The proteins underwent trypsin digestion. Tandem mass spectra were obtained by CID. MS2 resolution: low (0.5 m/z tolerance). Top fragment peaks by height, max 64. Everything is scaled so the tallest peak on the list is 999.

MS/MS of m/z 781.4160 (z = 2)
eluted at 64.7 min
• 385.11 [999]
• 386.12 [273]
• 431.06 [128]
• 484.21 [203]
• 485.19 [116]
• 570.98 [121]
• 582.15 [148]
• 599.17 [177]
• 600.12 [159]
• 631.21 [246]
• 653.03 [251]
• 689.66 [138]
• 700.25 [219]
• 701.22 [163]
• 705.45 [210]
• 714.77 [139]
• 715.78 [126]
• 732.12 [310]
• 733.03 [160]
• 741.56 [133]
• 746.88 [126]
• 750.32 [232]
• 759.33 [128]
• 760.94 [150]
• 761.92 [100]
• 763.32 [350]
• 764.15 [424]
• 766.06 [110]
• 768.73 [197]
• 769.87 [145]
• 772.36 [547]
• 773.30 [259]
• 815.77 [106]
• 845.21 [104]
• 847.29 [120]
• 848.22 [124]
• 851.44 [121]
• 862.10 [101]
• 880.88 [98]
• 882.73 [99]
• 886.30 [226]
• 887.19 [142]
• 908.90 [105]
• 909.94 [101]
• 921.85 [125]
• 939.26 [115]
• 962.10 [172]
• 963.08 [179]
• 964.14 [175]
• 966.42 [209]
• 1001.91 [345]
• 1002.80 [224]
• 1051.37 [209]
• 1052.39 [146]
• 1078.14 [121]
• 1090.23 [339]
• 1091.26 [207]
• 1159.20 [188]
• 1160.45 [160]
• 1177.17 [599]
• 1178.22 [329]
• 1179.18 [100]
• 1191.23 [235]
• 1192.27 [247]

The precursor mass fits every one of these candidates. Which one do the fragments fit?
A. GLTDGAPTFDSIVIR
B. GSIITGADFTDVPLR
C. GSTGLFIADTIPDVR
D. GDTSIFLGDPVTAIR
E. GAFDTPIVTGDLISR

Select B (GSIITGADFTDVPLR). The b and y ions that match come to 0 for A, 15 for B, 6 for C, 1 for D and 2 for E.

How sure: 0.99
Assigned peaks:
385.11,y3
386.12,y3 isotope
484.21,y4
582.15,b7-H2O or y5-NH3
599.17,y5
700.25,y6
772.36,precursor-H2O++
847.29,y7
862.10,b9
962.10,y8
1078.14,b11
1090.23,y10
1091.26,y10 isotope
1177.17,b12
1178.22,b12 isotope
1191.23,y11